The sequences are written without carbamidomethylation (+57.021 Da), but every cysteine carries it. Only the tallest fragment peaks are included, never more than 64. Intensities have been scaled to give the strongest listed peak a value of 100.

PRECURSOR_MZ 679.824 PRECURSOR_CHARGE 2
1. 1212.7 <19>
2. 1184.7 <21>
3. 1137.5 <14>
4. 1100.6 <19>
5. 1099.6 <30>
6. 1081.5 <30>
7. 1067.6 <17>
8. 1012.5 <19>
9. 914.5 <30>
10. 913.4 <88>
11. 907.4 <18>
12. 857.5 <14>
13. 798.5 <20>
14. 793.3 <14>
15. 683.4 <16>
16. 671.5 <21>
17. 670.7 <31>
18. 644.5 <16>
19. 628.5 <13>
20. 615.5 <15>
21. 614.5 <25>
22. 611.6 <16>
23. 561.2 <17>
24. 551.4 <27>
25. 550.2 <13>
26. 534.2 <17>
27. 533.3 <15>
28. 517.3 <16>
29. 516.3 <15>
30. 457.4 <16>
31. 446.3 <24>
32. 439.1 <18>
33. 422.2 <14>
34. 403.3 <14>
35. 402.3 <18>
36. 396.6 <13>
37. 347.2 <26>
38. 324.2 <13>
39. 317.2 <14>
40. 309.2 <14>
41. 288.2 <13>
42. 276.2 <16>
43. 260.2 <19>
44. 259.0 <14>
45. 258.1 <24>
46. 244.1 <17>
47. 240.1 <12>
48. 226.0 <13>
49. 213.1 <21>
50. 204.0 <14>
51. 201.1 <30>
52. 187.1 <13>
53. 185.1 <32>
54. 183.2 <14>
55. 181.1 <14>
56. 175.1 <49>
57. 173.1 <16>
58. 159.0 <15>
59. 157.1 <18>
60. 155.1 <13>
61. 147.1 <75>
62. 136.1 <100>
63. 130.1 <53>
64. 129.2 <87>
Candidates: {"AGYCDLKEFQK": "firm, 99%"}
Formula: C60H91N15O19S
Calculated mass: 1357.6336 Da
Matched intensity: 28%
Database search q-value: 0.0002
Protein: Uncharacterized oxidoreductase MSMEG_1603/MSMEI_1564 (MSMEG_1603, A0QSU4)
Protein positions: 358-368
Taxon: Mycolicibacterium smegmatis
Neutral mass: 1357.633 Da
Residues whose order the peaks leave open: D5-K7, F9-Q10
Assigned peaks:
- immonium Y, 136.1
- b(2), 129.2
- y(1), 147.1
- p-H2O++, 670.7
- y(4), 551.4
- b(10), 1212.7
- y(7), 907.4
- y(8), 1067.6
- y(10)++, 644.5
- y(4)-H2O, 533.3
- y(3), 422.2

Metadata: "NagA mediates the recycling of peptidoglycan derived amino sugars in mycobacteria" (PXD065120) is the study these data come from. The material is from Mycolicibacterium smegmatis. Recorded for this sample: material: whole cells; medium: Middlebrook 7H9; time: mid-exponential phase (OD600 0.8); genotype: nagA deletion mutant. Digestion was done with trypsin. The instrument used was Orbitrap Fusion. Fragment masses are of low resolution, good to about 0.5 m/z.